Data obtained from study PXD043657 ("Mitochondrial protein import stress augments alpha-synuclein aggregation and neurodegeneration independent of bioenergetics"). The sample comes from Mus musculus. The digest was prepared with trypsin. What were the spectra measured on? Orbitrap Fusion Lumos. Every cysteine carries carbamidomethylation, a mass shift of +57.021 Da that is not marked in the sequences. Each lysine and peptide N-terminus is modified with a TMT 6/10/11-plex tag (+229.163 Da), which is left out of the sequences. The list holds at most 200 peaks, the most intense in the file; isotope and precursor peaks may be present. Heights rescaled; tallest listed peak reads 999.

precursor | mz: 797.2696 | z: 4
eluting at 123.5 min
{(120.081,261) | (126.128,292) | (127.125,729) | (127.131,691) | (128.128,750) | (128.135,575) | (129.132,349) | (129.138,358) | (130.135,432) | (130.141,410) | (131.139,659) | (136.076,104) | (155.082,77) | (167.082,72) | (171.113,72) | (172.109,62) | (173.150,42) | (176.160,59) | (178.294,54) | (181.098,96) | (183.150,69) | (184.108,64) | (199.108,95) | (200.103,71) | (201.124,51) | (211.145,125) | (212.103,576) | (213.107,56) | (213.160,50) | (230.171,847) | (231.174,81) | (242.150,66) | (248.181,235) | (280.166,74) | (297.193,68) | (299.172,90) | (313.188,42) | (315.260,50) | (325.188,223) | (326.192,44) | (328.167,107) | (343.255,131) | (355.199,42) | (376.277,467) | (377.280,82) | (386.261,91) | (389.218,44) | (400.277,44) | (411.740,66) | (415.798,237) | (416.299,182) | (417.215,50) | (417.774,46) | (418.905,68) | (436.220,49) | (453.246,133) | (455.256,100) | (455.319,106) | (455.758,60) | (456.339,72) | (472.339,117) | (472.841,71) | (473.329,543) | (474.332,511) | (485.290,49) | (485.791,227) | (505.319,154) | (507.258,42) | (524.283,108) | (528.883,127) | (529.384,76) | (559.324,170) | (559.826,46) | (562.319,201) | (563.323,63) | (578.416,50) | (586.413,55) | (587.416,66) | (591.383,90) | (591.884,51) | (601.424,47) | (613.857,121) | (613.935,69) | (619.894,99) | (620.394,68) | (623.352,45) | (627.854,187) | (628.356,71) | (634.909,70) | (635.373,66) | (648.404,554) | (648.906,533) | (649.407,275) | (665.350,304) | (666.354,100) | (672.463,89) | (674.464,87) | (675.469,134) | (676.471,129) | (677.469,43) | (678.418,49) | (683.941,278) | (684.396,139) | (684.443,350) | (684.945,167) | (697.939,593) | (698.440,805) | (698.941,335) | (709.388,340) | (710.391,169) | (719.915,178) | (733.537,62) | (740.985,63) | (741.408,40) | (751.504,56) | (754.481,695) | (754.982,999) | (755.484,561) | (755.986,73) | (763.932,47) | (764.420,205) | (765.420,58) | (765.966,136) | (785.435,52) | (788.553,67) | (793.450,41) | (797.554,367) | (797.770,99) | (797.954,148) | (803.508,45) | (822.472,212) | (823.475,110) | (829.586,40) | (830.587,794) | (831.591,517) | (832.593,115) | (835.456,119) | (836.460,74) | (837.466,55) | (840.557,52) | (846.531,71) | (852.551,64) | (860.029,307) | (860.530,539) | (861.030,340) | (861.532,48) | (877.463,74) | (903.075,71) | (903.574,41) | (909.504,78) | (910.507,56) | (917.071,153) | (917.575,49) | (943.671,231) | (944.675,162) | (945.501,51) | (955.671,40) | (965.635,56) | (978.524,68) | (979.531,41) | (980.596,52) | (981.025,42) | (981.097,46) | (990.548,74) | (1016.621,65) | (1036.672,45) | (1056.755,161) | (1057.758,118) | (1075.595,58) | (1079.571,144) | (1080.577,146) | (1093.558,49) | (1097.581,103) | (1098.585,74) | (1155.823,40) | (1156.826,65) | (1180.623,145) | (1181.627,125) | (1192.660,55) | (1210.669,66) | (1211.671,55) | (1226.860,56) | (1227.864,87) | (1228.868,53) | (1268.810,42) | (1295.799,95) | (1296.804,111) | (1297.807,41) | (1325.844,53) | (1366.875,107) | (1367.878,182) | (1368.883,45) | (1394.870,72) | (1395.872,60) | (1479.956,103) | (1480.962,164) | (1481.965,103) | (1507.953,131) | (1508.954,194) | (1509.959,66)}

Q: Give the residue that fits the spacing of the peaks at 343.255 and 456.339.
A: Here the gap is 113.084, a match for leucine or isoleucine (L/I) with its residue mass of 113.084.

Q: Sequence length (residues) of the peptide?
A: 24 residues in total.

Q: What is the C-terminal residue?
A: Lysine (K)

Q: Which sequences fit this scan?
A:
1) LLGRVTIAQGGVLPNIQAVLLPKK: 0.99

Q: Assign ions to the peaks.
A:
y1	376.277
y2	733.537
y3	830.587
y3^2	415.798
y4	943.671
y4^2	472.339
y5	1056.755
y5^2	528.883
y6	1155.823
y6^2	578.416
y7	1226.860
y7^2	613.935
b1	343.255
b2	456.339
b9^2	591.383
b10^2	619.894
b11	1295.799
b11^2	648.404
b12	1394.870
b12^2	697.939
b13	1507.953
b13^2	754.481
b15^2	860.029
b17^2	980.596
b5-NH3	751.504
b6-NH3	852.551
b7-NH3	965.635
b8-NH3	1036.672
a1	315.260
a12	1366.875
a13	1479.956
int(QAV)	299.172
int(IAQ)	313.188
int(LPN)	325.188
int(PNIQ)	453.246
int(PNIQA)	524.283
int(PNIQAV)	623.352
tag ion	230.171
tag reporter	126.128
tag reporter	127.125
tag reporter	127.131
tag reporter	128.128
tag reporter	128.135
tag reporter	129.132
tag reporter	129.138
tag reporter	130.135
tag reporter	130.141
tag reporter	131.139
tag ion M+1	231.174
int(LPN) M+1	326.192
y1 M+1	377.280
y3^2 M+1	416.299
y4^2 M+1	472.841
y5^2 M+1	529.384
b9^2 M+1	591.884
b10^2 M+1	620.394
b11^2 M+1	648.906
b11^2 M+2	649.407
b12^2 M+1	698.440
b12^2 M+2	698.941
b13^2 M+1	754.982
b13^2 M+2	755.484
b13^2 M+3	755.986
y3 M+1	831.591
y3 M+2	832.593
b15^2 M+1	860.530
b15^2 M+2	861.030
b15^2 M+3	861.532
y4 M+1	944.675
b17^2 M+1	981.097
y5 M+1	1057.758
b11 M+1	1296.804
b11 M+2	1297.807
b12 M+1	1395.872
a13 M+1	1480.962
a13 M+2	1481.965
b13 M+1	1508.954
b13 M+2	1509.959